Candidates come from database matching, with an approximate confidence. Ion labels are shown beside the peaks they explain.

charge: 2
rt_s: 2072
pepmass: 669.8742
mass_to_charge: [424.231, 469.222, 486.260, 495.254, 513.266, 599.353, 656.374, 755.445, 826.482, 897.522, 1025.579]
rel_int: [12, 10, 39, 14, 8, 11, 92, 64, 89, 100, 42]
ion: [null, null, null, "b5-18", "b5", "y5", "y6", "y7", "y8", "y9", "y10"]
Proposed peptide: EALQAAVGLPVDR
How sure: confident
PTMs: none
Formula: C58H99N17O19
Calculated monoisotopic mass: 1337.7303 Da
Precursor error: +2.6 ppm
Intensity explained: 87%
Neutral mass: 1337.734 Da
Residues whose order the peaks leave open: E1-L3, L9-R13

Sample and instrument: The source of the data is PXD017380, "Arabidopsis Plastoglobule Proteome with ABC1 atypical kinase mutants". The sample was obtained from Arabidopsis thaliana. Digestion: trypsin. Instrument = Q Exactive.